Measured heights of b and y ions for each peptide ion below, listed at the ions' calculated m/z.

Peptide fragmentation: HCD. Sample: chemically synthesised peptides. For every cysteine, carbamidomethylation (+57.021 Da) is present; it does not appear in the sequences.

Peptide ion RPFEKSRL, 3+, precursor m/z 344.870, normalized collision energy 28
252.1686; 70 = y4++
254.1611; 519 = b2
288.2030; 50 = y2
316.6899; 10 = y5++
375.2350; 999 = y3
401.2296; 709 = b3
438.7505; 100 = y7++
451.2538; 20 = b7++
503.3300; 589 = y4
530.2722; 330 = b4
632.3726; 210 = y5
779.4410; 60 = y6
876.4938; 40 = y7

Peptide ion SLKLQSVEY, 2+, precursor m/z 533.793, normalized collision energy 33
182.0812; 999 = y1
201.1234; 138 = b2
311.1237; 80 = y2
329.2183; 46 = b3
442.3024; 184 = b4
497.2242; 23 = y4
570.3610; 184 = b5
657.3930; 321 = b6
756.4614; 218 = b7
866.4618; 149 = y7
885.5040; 115 = b8

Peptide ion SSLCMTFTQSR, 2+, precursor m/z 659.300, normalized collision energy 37
175.0713; 180 = b2
175.1190; 250 = y1
262.1510; 140 = y2
288.1554; 70 = b3
390.2096; 130 = y3
448.1860; 30 = b4
491.2572; 360 = y4
638.3256; 500 = y5
739.3734; 999 = y6
870.4138; 979 = y7
1030.4445; 839 = y8
1143.5286; 90 = y9